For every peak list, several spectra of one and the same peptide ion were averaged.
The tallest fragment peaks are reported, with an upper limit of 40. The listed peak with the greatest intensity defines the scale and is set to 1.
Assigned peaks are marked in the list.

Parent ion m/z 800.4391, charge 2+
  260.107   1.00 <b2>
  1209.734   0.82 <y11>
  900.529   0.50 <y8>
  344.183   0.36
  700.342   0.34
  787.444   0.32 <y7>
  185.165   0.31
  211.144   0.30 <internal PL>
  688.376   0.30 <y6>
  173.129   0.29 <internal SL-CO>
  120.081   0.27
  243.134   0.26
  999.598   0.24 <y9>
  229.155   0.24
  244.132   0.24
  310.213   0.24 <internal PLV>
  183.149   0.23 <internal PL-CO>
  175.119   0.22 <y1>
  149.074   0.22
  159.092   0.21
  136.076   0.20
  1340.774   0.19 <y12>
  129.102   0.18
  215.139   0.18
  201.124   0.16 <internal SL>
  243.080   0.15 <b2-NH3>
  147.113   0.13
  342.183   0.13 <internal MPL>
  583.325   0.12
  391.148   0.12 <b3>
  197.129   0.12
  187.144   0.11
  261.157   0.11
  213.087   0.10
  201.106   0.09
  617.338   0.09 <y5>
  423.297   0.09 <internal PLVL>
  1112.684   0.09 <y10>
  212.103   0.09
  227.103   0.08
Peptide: MQMPLVLVANQSLR
ID confidence: near certain
Modified residues: none
Molecular formula: C69H122N20O19S2
Explained intensity: 58%
Bonds covered: 9 of 13
Source protein: UPF0178 protein YaiI (yaiI, P0A8D3)
Location: 25-38

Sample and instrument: This one is from Escherichia coli. Dissociation method: HCD.